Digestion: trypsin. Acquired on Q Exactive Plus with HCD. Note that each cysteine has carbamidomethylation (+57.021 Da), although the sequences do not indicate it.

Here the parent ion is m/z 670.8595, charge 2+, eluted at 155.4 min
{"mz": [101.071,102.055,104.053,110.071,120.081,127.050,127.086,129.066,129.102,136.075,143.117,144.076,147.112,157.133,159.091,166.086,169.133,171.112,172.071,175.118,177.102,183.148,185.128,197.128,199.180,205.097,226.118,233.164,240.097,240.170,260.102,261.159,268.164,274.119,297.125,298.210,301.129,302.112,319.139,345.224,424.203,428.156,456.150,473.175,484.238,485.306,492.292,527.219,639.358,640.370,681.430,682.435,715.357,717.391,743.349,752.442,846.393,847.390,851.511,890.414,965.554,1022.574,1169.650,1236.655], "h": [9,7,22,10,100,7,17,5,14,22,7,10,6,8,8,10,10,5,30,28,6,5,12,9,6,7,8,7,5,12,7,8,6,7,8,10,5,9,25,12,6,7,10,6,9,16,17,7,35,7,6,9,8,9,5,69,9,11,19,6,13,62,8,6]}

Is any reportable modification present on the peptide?
No, nothing to report.

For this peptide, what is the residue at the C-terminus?
R, that is, arginine.

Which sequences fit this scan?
{"NGFGNVLFFGLR": "99%"}

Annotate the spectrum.
120.081 immonium F; 143.117 internal GL-CO; 144.076 a_2; 171.112 internal GL; 172.071 b_2; 175.118 y_1; 177.102 internal GF-CO; 205.097 internal GF; 233.164 internal LF-CO; 261.159 internal LF; 301.129 b_3-H2O; 302.112 b_3-NH3; 319.139 b_3; 345.224 y_3; 473.175 b_5-NH3; 492.292 y_4; 639.358 y_5; 752.442 y_6; 851.511 y_7; 965.554 y_8; 1022.574 y_9; 1169.650 y_10

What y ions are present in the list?
y1, y3, y4, y5, y6, y7, y8, y9 and y10.

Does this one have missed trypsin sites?
No missed sites.

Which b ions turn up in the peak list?
b2 and b3.